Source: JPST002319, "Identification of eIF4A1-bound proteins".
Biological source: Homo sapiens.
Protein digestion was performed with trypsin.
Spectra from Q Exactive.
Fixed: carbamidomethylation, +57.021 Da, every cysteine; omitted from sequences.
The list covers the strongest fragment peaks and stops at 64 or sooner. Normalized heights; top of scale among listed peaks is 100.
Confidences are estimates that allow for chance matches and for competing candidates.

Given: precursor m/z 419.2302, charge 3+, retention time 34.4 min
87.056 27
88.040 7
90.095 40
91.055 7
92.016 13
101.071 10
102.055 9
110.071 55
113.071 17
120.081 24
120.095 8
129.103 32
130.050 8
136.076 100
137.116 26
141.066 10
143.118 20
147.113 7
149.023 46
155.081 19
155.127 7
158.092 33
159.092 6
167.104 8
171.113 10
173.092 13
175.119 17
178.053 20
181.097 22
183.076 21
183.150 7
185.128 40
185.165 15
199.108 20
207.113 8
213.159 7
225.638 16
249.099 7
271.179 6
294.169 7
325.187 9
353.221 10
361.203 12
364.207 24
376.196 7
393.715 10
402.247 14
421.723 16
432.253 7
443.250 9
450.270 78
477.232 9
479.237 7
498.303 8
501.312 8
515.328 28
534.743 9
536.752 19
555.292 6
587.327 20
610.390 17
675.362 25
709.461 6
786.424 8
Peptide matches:
  EAGLVAQHPPAR(+10): 99%
Modified residues: a heavy SILAC label on R12; Error: -1.6 ppm; Backbone bonds with an ion: 6 of 11; Protein match: Protein cholesin (CHLSN, Q9BRJ6); Position in protein: 84-95; Protein's organism: Homo sapiens; Neutral mass: 1254.669 Da
Fragment ions: imm Q at 101.071, a1 at 102.055, imm H at 110.071, a2 at 173.092, b2-H2O at 183.076, y1 at 185.128, y4²⁺ at 225.638, y5²⁺ at 294.169, y3 at 353.221, y7²⁺ at 393.715, y8²⁺ at 443.250, y4 at 450.270, y5 at 587.327, y7 at 786.424